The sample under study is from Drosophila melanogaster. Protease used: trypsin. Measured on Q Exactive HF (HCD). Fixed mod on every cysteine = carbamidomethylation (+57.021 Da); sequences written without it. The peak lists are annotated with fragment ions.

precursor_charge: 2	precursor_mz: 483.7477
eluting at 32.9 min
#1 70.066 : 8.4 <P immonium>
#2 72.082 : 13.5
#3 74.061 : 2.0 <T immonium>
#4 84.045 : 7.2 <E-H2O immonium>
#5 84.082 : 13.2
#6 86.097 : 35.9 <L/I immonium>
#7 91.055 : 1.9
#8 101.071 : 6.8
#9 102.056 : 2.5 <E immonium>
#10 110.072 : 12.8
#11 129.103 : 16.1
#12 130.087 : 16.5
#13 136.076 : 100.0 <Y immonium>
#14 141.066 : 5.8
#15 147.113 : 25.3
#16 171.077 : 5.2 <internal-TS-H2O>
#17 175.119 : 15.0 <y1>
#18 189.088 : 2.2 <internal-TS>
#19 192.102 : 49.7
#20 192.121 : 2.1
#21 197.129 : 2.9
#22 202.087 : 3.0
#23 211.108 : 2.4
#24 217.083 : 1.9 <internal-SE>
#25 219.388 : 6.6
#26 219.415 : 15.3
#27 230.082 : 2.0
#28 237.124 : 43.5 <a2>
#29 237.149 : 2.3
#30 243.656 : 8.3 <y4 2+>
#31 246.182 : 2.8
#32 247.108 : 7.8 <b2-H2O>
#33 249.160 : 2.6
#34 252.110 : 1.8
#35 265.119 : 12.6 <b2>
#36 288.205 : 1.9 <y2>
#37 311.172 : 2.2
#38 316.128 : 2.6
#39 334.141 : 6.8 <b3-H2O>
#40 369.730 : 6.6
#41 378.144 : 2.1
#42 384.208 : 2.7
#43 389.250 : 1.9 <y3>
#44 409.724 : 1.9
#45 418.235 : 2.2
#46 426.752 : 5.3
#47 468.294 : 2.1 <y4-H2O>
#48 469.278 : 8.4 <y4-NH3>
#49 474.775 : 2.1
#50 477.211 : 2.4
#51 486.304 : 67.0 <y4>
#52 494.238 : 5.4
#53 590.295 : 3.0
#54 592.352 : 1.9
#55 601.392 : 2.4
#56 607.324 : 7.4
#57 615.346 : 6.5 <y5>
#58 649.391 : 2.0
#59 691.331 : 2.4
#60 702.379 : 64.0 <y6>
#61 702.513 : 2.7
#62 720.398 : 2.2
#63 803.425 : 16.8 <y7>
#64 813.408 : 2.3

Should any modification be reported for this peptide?
No.

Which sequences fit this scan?
YTSEPTLR - 0.99

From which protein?
Limpet, isoform K (Lmpt, Q7KUQ6), residues 554 to 561.